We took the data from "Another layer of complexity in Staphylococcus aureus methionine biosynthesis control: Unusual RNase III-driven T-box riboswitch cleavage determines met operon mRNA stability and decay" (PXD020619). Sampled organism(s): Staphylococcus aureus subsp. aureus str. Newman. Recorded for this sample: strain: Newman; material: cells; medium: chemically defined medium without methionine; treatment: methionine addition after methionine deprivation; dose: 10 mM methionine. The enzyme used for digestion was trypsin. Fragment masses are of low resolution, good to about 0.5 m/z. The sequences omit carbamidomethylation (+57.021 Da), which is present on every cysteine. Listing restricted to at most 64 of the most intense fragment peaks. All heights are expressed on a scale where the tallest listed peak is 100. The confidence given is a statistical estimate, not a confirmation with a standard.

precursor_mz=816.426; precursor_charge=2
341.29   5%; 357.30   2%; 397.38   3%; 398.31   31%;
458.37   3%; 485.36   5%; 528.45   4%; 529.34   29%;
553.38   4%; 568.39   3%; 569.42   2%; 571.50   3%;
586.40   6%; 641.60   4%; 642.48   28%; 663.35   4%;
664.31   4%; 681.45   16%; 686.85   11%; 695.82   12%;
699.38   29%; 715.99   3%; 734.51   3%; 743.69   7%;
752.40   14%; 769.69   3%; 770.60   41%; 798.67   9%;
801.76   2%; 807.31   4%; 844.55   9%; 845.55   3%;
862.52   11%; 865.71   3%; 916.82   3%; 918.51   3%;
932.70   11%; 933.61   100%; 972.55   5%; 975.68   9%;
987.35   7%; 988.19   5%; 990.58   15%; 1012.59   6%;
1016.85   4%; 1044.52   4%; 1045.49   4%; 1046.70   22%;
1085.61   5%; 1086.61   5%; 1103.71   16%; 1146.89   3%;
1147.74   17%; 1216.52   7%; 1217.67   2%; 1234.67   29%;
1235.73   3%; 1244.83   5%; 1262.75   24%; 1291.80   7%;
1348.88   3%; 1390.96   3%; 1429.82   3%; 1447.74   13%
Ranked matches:
* GALQDTIYQLMGGVR[Label:13C(6)15N(4)] 99%
Modifications: a heavy SILAC label on R15; Chemical formula: C64[13C]6H116N16[15N]4O22S; Neutral mass: 1630.837 Da
Ions assigned:
341.29   5% y3; 357.30   2% none; 397.38   3% none; 398.31   31% y4;
458.37   3% none; 485.36   5% b5; 528.45   4% none; 529.34   29% y5;
553.38   4% none; 568.39   3% b6-H2O; 569.42   2% none; 571.50   3% none;
586.40   6% b6; 641.60   4% none; 642.48   28% y6; 663.35   4% none;
664.31   4% none; 681.45   16% b7-H2O; 686.85   11% none; 695.82   12% y12^2;
699.38   29% b7; 715.99   3% none; 734.51   3% none; 743.69   7% none;
752.40   14% none; 769.69   3% none; 770.60   41% y7; 798.67   9% none;
801.76   2% none; 807.31   4% none; 844.55   9% b8-H2O; 845.55   3% none;
862.52   11% b8; 865.71   3% none; 916.82   3% none; 918.51   3% none;
932.70   11% none; 933.61   100% y8; 972.55   5% b9-H2O; 975.68   9% none;
987.35   7% none; 988.19   5% none; 990.58   15% b9; 1012.59   6% none;
1016.85   4% none; 1044.52   4% none; 1045.49   4% none; 1046.70   22% y9;
1085.61   5% b10-H2O; 1086.61   5% b10-NH3; 1103.71   16% b10; 1146.89   3% none;
1147.74   17% y10; 1216.52   7% none; 1217.67   2% none; 1234.67   29% b11;
1235.73   3% b11 M+1; 1244.83   5% y11-H2O; 1262.75   24% y11; 1291.80   7% b12;
1348.88   3% b13; 1390.96   3% none; 1429.82   3% b14-H2O; 1447.74   13% b14